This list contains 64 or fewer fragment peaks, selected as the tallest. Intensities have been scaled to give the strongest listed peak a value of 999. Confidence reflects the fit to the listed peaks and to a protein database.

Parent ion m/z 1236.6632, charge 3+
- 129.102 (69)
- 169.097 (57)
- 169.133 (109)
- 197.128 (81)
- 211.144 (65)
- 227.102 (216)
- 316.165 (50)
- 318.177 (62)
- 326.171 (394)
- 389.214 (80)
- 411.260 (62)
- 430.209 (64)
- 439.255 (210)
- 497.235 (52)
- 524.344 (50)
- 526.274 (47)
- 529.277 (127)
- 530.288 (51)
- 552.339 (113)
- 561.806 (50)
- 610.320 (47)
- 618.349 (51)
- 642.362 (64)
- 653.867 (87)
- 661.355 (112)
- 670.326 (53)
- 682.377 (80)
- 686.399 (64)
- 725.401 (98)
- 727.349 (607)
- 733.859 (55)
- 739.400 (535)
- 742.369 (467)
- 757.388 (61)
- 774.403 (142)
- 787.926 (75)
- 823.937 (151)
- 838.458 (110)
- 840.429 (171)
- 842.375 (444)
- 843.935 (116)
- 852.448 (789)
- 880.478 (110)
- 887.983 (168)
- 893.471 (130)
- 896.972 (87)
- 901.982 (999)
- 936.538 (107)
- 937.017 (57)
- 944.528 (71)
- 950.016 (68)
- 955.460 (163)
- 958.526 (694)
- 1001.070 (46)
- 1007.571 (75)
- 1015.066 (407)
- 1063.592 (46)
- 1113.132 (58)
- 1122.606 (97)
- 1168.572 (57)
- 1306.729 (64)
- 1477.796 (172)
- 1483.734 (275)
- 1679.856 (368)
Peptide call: GVPLYRHIADLAGNPEVILPVPAFNVIN(+0.98)GGSHAGNK (confidence 99%)
Modified residues: deamidation on N28 | Molecular formula: C168H263N47O48 | Calculated mass: 3706.9584 Da | Precursor mass error: +2.5 ppm | Bonds covered: 23 of 35
Peak labels: 901.98: b17++, 852.45: b16++, 958.53: b18++, 727.35: y8+, 739.40: b14++, 742.37: y15++, 842.38: y9+, 1015.07: b19++, 326.17: internal PEV, 1679.86: y17+, 1483.73: y15+, 227.10: internal PE, 439.26: internal PEVI, 1477.80: b14+, 840.43: y17++, 955.46: y10+, 893.47: b17-NH3++, 529.28: internal PAFNV, 843.94: b16-NH3++, 552.34: internal PEVIL, 169.13: internal VP-CO, 936.54: b8+, 1122.61: b10+, 896.97: y18++, 653.87: b12++, 197.13: internal VP, 389.21: y4+, 682.38: b13++, 1007.57: b9+, 787.93: b15++, 129.10: a2+, 950.02: b18-NH3++, 211.14: internal PL, 686.40: b6+, 642.36: internal PAFNVI, 1306.73: b12+, 430.21: internal PAFN, 318.18: y3+, 1113.13: b21++, 169.10: internal PA, 1168.57: y12+, 733.86: y15-NH3++, 670.33: y7+, 618.35: b11++, 316.17: internal PAF, 561.81: b10++, 526.27: y5+, 1063.59: b20++

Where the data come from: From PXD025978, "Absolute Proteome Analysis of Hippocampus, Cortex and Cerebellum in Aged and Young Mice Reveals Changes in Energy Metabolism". The analysed material came from Mus musculus. Label-free total protein approach proteomics comparing young (1 month) and aged (22 month) mouse brains. Hippocampus, frontal cortex and cerebellum from five animals per age group were analysed to assess age-related changes in energy metabolism and neurotransmission proteins. Sample details: strain: C57BL/10J; extract: SDS lysate, MED FASP LysC and trypsin digest. Protease for the digest: trypsin. Fragmentation was carried out by HCD, with Q Exactive HF as the instrument.